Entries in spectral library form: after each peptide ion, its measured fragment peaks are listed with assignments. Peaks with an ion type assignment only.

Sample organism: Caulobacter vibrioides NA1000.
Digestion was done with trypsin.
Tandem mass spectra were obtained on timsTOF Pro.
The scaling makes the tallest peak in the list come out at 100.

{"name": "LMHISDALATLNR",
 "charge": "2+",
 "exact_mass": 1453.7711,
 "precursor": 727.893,
 "masses": [251.1500,382.1916,453.2081,471.7603,495.2780,503.2880,574.3284,582.3033,687.4111,697.3287,758.4492,768.3687,873.4866,943.4877,960.5087,1053.5323,1073.5938,1210.6537,1341.6907,1454.7772],
 "heights": [2,23,2,1,3,4,6,6,4,2,8,2,6,1,27,1,9,56,8,100],
 "assignment": ["HI internal","b3","HISD internal","y9-18^2+","b4","y4","y5","b5","y6","b6","y7","b7","y8","y9-17","y9","b10","y10","y11","y12","parent"]}
Certainty: very high, 99%

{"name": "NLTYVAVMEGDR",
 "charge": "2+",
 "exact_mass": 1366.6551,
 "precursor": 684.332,
 "masses": [200.1373,228.1340,237.1232,265.1181,311.1708,312.1568,329.1818,346.1757,347.1663,364.1868,433.2456,435.2232,474.2354,475.2168,476.2130,477.2710,492.2448,573.3082,574.2897,591.3132,607.2488,618.3129,627.3106,634.3563,644.3347,645.3273,662.3475,706.3177,759.3439,777.3546,876.4233,1039.4868,1122.5293,1140.5322],
 "heights": [2,9,5,5,25,2,28,3,13,3,5,5,34,4,15,2,8,4,3,12,52,3,2,3,4,12,11,49,2,100,73,60,12,67],
 "assignment": ["a2","b2","TY-28 internal","TY internal","b3-18","b3-17","b3","TYV-18 internal","y3","TYV internal","YVAV internal","TYVA internal","b4-18","b4-17","y4","LTYV internal","b4","b5-18","b5-17","b5","y5","y11-18^2+","y11^2+","a6","b6-18","b6-17","b6","y6","y7-18","y7","y8","y9","y10-18","y10"]}
Certainty: very high, 99%